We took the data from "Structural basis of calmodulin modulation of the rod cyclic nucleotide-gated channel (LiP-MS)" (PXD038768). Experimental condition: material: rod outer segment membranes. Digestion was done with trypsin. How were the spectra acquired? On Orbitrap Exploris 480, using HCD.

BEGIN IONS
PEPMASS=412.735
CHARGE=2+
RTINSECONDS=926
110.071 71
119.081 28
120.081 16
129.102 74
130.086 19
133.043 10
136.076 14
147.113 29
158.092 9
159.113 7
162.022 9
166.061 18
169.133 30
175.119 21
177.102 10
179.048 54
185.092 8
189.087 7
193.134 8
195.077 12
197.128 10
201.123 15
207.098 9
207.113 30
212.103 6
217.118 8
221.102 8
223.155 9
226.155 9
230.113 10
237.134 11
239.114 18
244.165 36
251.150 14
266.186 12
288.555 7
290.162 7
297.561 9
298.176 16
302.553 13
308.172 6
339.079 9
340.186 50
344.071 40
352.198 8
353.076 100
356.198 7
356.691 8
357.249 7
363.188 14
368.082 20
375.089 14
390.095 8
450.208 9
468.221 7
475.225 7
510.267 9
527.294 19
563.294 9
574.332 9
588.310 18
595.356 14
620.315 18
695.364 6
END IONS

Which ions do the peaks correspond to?
147.113 y1, 244.165 y2, 357.249 y3, 595.356 y5, 230.113 b2, 468.221 b4, 129.102 y1-H2O, 130.086 y1-NH3, 226.155 y2-H2O, 212.103 b2-H2O, 450.208 b4-H2O, 563.294 b5-H2O, 352.198 int. HTL, 110.071 imm(H)

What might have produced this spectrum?
TQHTLPK
Estimated probability: 95%

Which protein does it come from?
NADP-retinol dehydrogenase (RDH11, A0AAA9T8I6), residues 453 to 459.

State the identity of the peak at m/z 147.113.
m/z 147.113: y1, the last residue (K), charge 1+.

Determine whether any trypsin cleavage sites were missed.
Missed cleavages: none.